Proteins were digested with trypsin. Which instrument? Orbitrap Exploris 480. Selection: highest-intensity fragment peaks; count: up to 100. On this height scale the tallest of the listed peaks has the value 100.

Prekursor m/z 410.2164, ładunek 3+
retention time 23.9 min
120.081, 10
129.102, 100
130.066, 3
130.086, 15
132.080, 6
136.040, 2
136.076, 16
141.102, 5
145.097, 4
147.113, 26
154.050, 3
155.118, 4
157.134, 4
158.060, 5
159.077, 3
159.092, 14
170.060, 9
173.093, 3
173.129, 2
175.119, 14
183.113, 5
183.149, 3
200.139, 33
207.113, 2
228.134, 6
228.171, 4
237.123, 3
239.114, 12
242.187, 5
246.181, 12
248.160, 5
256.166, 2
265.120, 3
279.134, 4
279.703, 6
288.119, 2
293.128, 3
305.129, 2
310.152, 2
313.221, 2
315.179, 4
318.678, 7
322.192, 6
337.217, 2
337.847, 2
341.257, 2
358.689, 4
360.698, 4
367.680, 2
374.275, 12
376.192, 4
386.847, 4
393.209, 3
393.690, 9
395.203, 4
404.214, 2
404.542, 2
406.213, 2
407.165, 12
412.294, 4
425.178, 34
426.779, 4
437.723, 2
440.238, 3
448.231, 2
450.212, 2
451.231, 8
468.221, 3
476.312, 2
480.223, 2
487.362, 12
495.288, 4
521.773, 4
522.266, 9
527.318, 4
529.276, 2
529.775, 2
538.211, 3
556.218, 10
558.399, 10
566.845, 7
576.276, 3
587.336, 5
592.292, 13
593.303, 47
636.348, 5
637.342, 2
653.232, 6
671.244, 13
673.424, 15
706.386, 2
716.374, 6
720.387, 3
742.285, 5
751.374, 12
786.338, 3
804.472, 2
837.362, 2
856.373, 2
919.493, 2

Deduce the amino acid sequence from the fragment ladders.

For the precursor at m/z 410.2164 in charge state 3+, the neutral mass is 1227.627 Da.

y series read C-terminus first; origin at water plus a proton (19.018):
y1 147.113: +128.095 = K
y2 246.181: +99.068 = V
y3 374.275: +128.094 = K
y4 487.362: +113.087 = L/I
y5 558.399: +71.037 = A
y6 673.424: +115.025 = D
y7 804.472: +131.048 = M
y8 919.493: +115.021 = D
Beyond the last y ion, up to the whole peptide (MH+): 309.14 = a gap, not read here

b ladder as read from the N-terminus, with a proton (1.007) as the base:
b2 239.114: +238.107 = a gap that fits H + T (order open)
b3 310.152: +71.038 = A
b4 425.178: +115.026 = D
b5 556.218: +131.040 = M
b6 671.244: +115.026 = D
b7 742.285: +71.041 = A

Together the steps give (238.107 Da)ADMDALKVK, with each open stretch written as its mass. Mass does not tell L from I, so L stands for either.

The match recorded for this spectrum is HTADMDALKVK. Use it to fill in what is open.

- HT: calculated 238.107, observed 238.107
Whole peptide: calculated 1227.628 Da, measured 1227.627.

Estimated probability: 0.99
Peak labels:
  147.113 y1
  246.181 y2
  374.275 y3
  487.362 y4
  558.399 y5
  279.703 y5^2+
  673.424 y6
  337.217 y6^2+
  804.472 y7
  919.493 y8
  239.114 b2
  310.152 b3
  425.178 b4
  556.218 b5
  671.244 b6
  742.285 b7
  129.102 y1-18
  130.086 y1-17
  228.171 y2-18
  407.165 b4-18
  538.211 b5-18
  653.232 b6-18
  837.362 b8-18
  404.214 prec-18^3+
  404.542 prec-17^3+
  288.119 TAD internal
  313.221 ALK internal
  341.257 LKV internal
  412.294 ALKV internal